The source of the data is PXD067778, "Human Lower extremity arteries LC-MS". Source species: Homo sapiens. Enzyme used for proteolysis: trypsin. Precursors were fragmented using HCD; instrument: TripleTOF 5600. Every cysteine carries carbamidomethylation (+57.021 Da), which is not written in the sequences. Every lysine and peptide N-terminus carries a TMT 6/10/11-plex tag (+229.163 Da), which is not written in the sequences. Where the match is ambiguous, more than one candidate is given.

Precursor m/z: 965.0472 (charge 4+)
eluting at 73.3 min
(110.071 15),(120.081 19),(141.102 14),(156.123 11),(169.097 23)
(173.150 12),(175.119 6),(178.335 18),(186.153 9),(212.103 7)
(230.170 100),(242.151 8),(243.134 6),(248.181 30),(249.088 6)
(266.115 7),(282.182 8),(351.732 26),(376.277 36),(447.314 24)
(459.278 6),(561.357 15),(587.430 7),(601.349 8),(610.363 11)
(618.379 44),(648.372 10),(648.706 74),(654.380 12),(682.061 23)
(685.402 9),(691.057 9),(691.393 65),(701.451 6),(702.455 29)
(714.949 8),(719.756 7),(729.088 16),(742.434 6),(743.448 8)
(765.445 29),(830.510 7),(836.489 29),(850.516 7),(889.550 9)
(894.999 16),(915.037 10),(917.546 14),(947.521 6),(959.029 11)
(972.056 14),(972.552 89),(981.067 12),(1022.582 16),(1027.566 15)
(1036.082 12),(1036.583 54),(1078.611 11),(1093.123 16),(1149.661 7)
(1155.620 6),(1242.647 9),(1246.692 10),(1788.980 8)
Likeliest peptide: KDQSPGKGTLEDQIIQANPALEAFGNAK (prob. 0.99)
Molecular formula: C159[13C]16H286N40[15N]4O52 | Intensity explained: 72% | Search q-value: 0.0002 | Order not fixed by the main ion series: P5-K7, T9-L10, I15-N18, P19-A20, L21-E22
Labelled peaks:
(110.071 15) ?,(120.081 19) immonium F,(141.102 14) int(PA-CO),(156.123 11) ?,(169.097 23) int(PA)
(173.150 12) ?,(175.119 6) ?,(178.335 18) ?,(186.153 9) ?,(212.103 7) int(NP)
(230.170 100) intact tag,(242.151 8) int(QI),(243.134 6) int(LE),(248.181 30) ?,(249.088 6) ?
(266.115 7) ?,(282.182 8) int(PAL),(351.732 26) b2^2+,(376.277 36) y1,(447.314 24) y2
(459.278 6) b4^2+,(561.357 15) y3,(587.430 7) b1,(601.349 8) y4-NH3,(610.363 11) b11^3+
(618.379 44) y4,(648.372 10) ?,(648.706 74) b12^3+,(654.380 12) ?,(682.061 23) ?
(685.402 9) ?,(691.057 9) ?,(691.393 65) b13^3+,(701.451 6) ?,(702.455 29) b2
(714.949 8) b7^2+,(719.756 7) ?,(729.088 16) b14^3+,(742.434 6) ?,(743.448 8) b8^2+
(765.445 29) y5,(830.510 7) b3,(836.489 29) y6,(850.516 7) b10^2+,(889.550 9) a4
(894.999 16) ?,(915.037 10) b11^2+,(917.546 14) b4,(947.521 6) y7-H2O,(959.029 11) ?
(972.056 14) ?,(972.552 89) b12^2+,(981.067 12) ?,(1022.582 16) ?,(1027.566 15) ?
(1036.082 12) ?,(1036.583 54) b13^2+,(1078.611 11) y8,(1093.123 16) b14^2+,(1149.661 7) ?
(1155.620 6) ?,(1242.647 9) ?,(1246.692 10) y10,(1788.980 8) ?